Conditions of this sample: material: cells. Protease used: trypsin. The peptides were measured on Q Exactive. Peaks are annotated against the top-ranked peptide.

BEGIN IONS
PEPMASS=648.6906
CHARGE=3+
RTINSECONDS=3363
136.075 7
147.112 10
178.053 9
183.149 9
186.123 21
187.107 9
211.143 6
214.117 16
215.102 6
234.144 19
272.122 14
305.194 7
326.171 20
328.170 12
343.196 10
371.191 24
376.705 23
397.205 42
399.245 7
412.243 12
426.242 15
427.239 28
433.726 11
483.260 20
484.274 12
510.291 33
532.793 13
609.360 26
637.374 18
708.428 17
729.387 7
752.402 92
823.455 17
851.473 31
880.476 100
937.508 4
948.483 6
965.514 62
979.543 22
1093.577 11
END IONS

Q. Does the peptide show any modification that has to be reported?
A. No, none.

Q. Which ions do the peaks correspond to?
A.
m/z 147.112: y1
m/z 234.144: y2
m/z 397.205: y3
m/z 510.291: y4
m/z 609.360: y5
m/z 708.428: y6
m/z 823.455: y7
m/z 880.476: y8
m/z 979.543: y9
m/z 1093.577: y10
m/z 328.170: b3
m/z 427.239: b4
m/z 637.374: b6
m/z 752.402: b7
m/z 376.705: b7 2+
m/z 851.473: b8
m/z 426.242: b8 2+
m/z 965.514: b9
m/z 483.260: b9 2+
m/z 532.793: b10 2+
m/z 948.483: b9-NH3
m/z 399.245: a4
m/z 183.149: internal PL-CO
m/z 186.123: internal VN-CO
m/z 187.107: internal DV-CO
m/z 211.143: internal PL
m/z 214.117: internal VN
m/z 215.102: internal DV
m/z 272.122: internal VGD
m/z 326.171: internal PLD
m/z 371.191: internal VGDV
m/z 136.075: imm. Y

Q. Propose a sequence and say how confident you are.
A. GNRVPLDVNVGDVVIYSK (0.99)

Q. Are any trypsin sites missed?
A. The sequence shows 1: after R3.